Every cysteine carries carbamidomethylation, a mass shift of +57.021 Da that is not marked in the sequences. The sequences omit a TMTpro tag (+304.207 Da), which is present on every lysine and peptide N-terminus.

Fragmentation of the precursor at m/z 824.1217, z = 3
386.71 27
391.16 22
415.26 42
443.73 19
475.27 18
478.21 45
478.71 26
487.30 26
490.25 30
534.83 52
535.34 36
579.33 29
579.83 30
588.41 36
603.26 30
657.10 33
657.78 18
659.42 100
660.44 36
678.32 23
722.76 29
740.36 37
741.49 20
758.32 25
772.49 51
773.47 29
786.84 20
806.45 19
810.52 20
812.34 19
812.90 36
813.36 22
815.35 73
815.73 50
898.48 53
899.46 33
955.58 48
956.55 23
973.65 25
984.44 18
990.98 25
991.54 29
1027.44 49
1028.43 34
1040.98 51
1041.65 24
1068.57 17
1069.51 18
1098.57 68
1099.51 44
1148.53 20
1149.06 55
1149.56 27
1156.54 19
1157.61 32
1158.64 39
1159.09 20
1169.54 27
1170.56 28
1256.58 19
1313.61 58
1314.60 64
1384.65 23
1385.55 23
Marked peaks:
y3 391.16
b2 475.27
b8^2+ 487.30
y4 490.25
b3 588.41
y5 603.26
y13^2+ 657.10
b4 659.42
b4 isotope 660.44
y6 740.36
y6 isotope 741.49
b5 772.49
b5 isotope 773.47
b15^2+ 786.84
y17-H2O^2+ 812.34
y8 898.48
y8 isotope 899.46
b8-H2O 955.58
b8-H2O isotope 956.55
b8 973.65
b19^2+ 991.54
y9 1027.44
y9 isotope 1028.43
b20^2+ 1040.98
b9-H2O 1068.57
y10 1098.57
y10 isotope 1099.51
b22^2+ 1149.06
b10 1157.61
y11 1169.54
y12 1256.58
y13 1313.61
y14 1384.65
y14 isotope 1385.55
Peptide call: AVLALGGSLAGSAAEASHLVTDR
Match confidence: 99%
Formula: C100[13C]7H181N29[15N]2O35
Precursor mass error: -3.2 ppm
Bond coverage: 17 of 22
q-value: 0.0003
Species: Homo sapiens
Observed mass: 2469.343 Da
Order not shown by the fragments: A1-V2, G6-S8, A16-S17, T21-D22

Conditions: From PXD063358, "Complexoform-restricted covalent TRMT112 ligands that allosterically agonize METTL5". The sample was taken from Homo sapiens. Experimental condition: strain: Ramos; material: cells; extract: streptavidin enrichment of probe-labelled proteins (protein-directed ABPP); method: TMT multiplex, MS3, Orbitrap; multiplexed conditions: DMSO or competitors FWG-1A, FWG-1B, FWG-2A, FWG-2B (50 µM, 3 h) followed by alkyne probes FWG-3A, FWG-3B, FWG-4A, FWG-4B (10 µM, 1 h); fraction: 09. The protein sample was treated with trypsin for digestion. Dissociation method: CID. Fragment tolerance: 0.5 m/z.